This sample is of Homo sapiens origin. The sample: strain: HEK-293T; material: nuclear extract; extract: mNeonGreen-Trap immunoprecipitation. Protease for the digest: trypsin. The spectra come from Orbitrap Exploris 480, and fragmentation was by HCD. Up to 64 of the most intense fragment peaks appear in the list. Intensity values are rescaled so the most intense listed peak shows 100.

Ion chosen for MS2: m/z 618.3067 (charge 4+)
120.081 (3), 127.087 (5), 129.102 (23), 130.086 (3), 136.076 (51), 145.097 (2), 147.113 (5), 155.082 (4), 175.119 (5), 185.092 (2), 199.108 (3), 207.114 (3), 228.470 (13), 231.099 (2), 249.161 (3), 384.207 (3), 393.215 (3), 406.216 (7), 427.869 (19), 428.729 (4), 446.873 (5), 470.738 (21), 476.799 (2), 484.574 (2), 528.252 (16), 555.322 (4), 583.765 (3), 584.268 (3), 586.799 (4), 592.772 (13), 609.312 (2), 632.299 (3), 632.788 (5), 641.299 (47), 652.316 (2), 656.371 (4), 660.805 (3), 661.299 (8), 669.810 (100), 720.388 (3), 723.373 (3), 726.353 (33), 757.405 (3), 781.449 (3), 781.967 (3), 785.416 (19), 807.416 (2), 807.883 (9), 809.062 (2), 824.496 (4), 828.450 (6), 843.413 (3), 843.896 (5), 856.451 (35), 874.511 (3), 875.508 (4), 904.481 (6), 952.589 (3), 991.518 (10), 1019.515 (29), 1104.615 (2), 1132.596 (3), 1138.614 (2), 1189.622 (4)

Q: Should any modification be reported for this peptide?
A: No modifications to list.

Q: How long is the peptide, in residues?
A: 23 residues long.

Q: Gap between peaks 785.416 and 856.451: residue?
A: That is a gap of 71.035, so it matches alanine (A) (residue mass 71.037).

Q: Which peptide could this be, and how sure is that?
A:
  GRIVETEAYLGPEDEAAHSRGGR | 99%

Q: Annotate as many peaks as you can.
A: internal GP-CO (127.087), imm. Y (136.076), internal GP (155.082), y1 (175.119), internal ET (231.099), b7-H2O++ (384.207), b7++ (393.215), y8++ (406.216), y12+++ (427.869), b8++ (428.729), y13+++ (446.873), y9++ (470.738), y14+++ (484.574), y10++ (528.252), b5 (555.322), y11-H2O++ (583.765), y11-H2O++ M+1 (584.268), b11-NH3++ (586.799), y11++ (592.772), y12-H2O++ (632.299), y12-NH3++ (632.788), y12++ (641.299), b6 (656.371), y13-H2O++ (660.805), y13-NH3++ (661.299), y13++ (669.810), y14++ (726.353), b7 (785.416), y15++ (807.883), b8 (856.451), a9 (991.518), b9 (1019.515), b10 (1132.596), b11 (1189.622)

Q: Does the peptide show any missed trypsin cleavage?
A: After R2 and R20; 2 in total.

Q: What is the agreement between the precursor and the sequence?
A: -0.8 ppm, based on a calculated m/z of 618.3072.

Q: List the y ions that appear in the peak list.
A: y1, y8, y9, y10, y11, y12, y13, y14 and y15.

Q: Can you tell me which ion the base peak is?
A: The annotation at m/z 669.810 is y13++, which stands for the last 13 residues (GPEDEAAHSRGGR), charge 2+.